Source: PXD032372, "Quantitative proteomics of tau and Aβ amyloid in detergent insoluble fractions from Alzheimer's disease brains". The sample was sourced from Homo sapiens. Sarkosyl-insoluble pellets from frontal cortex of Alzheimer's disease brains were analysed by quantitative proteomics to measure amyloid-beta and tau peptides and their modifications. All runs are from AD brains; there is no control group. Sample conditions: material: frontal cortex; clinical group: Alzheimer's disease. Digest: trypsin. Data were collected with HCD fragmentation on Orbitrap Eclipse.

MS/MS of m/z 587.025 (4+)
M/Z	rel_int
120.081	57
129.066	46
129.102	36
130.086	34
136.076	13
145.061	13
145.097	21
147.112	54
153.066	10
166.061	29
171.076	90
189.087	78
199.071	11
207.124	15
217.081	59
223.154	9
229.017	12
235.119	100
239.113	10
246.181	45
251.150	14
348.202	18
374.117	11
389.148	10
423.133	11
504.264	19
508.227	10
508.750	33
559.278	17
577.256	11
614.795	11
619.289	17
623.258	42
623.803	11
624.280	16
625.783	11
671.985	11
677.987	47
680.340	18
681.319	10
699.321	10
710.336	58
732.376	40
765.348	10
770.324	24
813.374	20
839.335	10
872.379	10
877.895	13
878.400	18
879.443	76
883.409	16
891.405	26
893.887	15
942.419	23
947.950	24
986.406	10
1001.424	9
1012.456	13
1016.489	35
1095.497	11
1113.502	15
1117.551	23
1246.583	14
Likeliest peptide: TDPHLC[+57.0215]DFLETHFLDEEVK
How sure: 99%
Mods: carbamidomethylation on C6
Molecular formula: C104H153N25O35S
Theoretical neutral mass: 2344.0682 Da
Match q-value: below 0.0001
Neutral mass: 2344.071 Da
Annotated peaks: 147.11 y1 +K; 246.18 y2 +V; 504.26 y4 +EE; 619.29 y5 +D; 732.38 y6 +L; 879.44 y7 +F; 1016.49 y8 +H; 508.75 y8++; 1117.55 y9 +T; 559.28 y9++; 1246.58 y10 +E; 623.80 y10++; 680.34 y11++ +L; 891.41 y14++ +C[+57.0215]DF; 947.95 y15++ +L; 677.99 y16+++ +H; 710.34 y17+++ +P; 217.08 b2 +TD; 839.34 b7; 986.41 b8 +F; 129.10 y1-H2O; 130.09 y1-NH3; 614.80 y10-H2O++; 1113.50 y18-H2O++; 199.07 b2-H2O; 189.09 a2; 207.12 internal PH-CO; 223.15 internal HL-CO; 235.12 internal PH; 239.11 internal TH; 251.15 internal HL; 348.20 internal PHL; 374.12 internal DEE; 389.15 internal LC[+57.0215]D; 423.13 internal C[+57.0215]DF; 623.26 internal PHLC[+57.0215]D; 770.32 internal PHLC[+57.0215]DF; 120.08 imm F